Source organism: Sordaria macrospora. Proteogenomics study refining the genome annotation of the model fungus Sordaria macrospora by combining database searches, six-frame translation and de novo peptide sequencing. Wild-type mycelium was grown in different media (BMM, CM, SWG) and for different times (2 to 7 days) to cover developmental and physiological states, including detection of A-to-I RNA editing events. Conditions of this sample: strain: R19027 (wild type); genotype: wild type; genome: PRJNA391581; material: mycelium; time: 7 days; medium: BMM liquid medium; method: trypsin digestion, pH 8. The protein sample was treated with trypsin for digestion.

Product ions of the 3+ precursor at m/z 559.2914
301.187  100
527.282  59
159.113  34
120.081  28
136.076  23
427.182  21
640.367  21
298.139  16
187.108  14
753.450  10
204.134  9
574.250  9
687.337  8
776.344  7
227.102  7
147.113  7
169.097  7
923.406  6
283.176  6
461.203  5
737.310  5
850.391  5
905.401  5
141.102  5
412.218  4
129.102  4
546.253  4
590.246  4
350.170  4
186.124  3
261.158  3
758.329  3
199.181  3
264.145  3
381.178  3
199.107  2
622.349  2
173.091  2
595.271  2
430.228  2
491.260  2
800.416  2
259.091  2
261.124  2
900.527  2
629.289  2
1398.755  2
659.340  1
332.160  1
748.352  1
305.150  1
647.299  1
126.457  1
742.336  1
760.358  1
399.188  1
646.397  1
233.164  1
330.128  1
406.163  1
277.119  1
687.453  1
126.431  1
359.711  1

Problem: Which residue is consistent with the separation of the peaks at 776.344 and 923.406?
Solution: The gap equals 147.062 and corresponds to phenylalanine (F), which has a residue mass of 147.068.

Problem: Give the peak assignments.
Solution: y1 147.11, y2 204.13, y3 301.19, y4 430.23, y5 527.28, y5++ 264.15, y6 640.37, y7 753.45, b2 187.11, b3 350.17, b6 647.30, b7 776.34, b8 923.41, y1-H2O 129.10, y2-H2O 186.12, y3-H2O 283.18, y4-H2O 412.22, y6-H2O 622.35, b2-H2O 169.10, b3-H2O 332.16, b6-H2O 629.29, b7-H2O 758.33, b8-H2O 905.40, a2 159.11, a7 748.35, PE-CO internal 199.11, PE internal 227.10, FL-CO internal 233.16, EE internal 259.09, YP internal 261.12, FL internal 261.16, EF internal 277.12, PAE internal 298.14, AEE internal 330.13, PEPG internal 381.18, EEF internal 406.16, PAEE internal 427.18, YPAE internal 461.20, PAEEF internal 574.25, PAEEFL internal 687.34, imm(F) 120.08, imm(Y) 136.08

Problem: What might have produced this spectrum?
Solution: SVYPAEEFLLPEPGK
How sure: 0.99

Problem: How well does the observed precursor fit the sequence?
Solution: By calculation the m/z is 559.2908, which means an error of +1.1 ppm.

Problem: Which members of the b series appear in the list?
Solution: b2, b3, b6, b7 and b8.